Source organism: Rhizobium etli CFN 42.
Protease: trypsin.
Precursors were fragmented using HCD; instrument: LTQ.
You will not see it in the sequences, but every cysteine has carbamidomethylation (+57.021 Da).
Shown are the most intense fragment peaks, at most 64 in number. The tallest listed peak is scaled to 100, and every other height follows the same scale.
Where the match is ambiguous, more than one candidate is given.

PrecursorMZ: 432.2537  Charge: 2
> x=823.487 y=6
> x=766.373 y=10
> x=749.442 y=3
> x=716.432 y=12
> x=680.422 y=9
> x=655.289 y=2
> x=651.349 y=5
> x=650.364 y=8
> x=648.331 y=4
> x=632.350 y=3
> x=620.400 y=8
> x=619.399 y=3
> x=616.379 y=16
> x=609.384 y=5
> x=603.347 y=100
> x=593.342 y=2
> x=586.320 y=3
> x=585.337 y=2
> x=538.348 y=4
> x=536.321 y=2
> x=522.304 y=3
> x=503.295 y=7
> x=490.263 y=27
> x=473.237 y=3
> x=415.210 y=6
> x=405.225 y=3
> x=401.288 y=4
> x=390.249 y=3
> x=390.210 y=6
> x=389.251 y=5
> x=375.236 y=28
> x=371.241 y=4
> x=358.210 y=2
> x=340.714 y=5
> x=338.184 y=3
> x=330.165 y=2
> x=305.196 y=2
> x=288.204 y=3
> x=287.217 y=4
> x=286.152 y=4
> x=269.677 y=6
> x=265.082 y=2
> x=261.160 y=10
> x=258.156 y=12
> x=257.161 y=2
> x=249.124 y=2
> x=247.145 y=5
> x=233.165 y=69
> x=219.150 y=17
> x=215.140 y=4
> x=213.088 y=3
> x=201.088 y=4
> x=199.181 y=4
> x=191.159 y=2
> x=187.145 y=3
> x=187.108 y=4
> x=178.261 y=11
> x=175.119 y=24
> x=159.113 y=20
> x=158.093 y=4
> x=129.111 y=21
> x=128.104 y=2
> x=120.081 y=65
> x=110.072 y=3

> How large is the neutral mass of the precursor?
Mass (neutral) 862.493 Da, computed as (m/z − 1.00728) × 2.

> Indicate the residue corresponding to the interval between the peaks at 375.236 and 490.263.
That is a gap of 115.027, so it matches aspartate (D) (residue mass 115.027).

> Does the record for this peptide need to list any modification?
Modifications to report: none.

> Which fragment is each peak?
- 175.119: y1+ +R
- 375.236: y3+ +TV
- 490.263: y4+ +D
- 603.347: y5+ +I
- 716.432: y6+ +I
- 261.160: b2+ +FI
- 158.093: y1-NH3+
- 257.161: y2-NH3+
- 358.210: y3-NH3+
- 473.237: y4-NH3+
- 585.337: y5-H2O+
- 586.320: y5-NH3+
- 233.165: a2+
- 330.165: internal IDT
- 120.081: Imm-F

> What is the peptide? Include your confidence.
1) FIIDTVR - 98%

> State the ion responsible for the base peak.
m/z 603.347 = y5+; the last 5 residues (IDTVR), charge 1+.

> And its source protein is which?
Inosine-uridine preferring nucleoside hydrolase protein (iunH2, Q2K7C4), residues 94 to 100.

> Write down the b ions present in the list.
b2.

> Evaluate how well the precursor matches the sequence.
Theoretical m/z 432.2529; mass error +1.8 ppm.